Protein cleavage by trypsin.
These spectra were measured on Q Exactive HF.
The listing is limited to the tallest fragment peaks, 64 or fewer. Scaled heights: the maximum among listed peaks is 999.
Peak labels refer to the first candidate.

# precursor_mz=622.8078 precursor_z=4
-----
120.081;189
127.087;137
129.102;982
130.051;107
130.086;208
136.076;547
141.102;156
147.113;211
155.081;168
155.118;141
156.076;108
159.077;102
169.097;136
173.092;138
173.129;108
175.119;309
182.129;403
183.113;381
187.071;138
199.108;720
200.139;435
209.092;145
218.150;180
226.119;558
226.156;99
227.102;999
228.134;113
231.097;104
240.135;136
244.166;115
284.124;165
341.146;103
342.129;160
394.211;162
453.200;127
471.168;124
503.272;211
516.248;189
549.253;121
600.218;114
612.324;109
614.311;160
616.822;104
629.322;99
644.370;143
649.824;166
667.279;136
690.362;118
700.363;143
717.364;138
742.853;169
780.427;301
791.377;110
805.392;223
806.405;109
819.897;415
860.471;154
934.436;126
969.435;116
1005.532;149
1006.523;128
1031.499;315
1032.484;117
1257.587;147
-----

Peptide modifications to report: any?
No modification to report.

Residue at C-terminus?
The residue is lysine (K).

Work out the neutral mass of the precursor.
2487.202 Da; that is (m/z − 1.00728) times 4.

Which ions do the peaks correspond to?
y_1 +K (147.113); y_2 +A (218.150); y_6 (690.362); y_7 +D (805.392); y_8 +E (934.436); y_9 +P (1031.499); y_9++ (516.248); y_11 +PE (1257.587); b_2++ +KK (129.102); b_7 (780.427); b_9 +PQ (1005.532); b_9++ (503.272); y_1-NH3 (130.086); y_2-H2O (200.139); internal-PED (342.129); internal-PAPQ (394.211); internal-EPEP (453.200); internal-PEDEE (600.218)

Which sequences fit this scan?
KKEPEPAPQPEPEPEDEETIAK
Posterior probability: 99%

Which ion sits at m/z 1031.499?
You are looking at y_9 at m/z 1031.499, which corresponds to the last 9 residues (PEDEETIAK), charge 1+.